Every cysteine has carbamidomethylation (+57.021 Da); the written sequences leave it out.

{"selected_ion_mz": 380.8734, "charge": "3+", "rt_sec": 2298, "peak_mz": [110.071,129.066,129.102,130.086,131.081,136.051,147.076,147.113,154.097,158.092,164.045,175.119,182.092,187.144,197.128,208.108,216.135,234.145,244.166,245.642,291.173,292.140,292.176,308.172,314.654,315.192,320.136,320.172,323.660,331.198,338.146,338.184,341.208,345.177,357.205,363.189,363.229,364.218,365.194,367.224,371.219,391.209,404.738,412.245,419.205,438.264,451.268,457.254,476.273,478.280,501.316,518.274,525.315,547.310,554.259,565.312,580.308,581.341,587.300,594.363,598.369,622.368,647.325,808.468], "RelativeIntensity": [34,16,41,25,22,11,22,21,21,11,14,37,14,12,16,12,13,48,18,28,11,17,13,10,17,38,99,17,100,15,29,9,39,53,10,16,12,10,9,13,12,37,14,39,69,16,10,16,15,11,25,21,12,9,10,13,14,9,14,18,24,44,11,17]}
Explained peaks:
y1 +K	147.113
y2 +P	244.166
y3 +S	331.198
y5 +HI	581.341
y5^2	291.173
y8 +GGL	808.468
y8^2	404.738
y1-H2O	129.102
y1-NH3	130.086
y7-H2O^2	367.224
a2	147.076
imm(H)	110.071
Proposed peptides:
- SSSAGGLHISPK 0.90
PTMs: none
Mass error: +4.3 ppm
Cleavages seen: 5 of 11
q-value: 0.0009
Species: Mycobacterium tuberculosis

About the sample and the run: Species: Mycobacterium tuberculosis H37Rv. Enzyme: trypsin. Note that the instrument was Orbitrap Eclipse.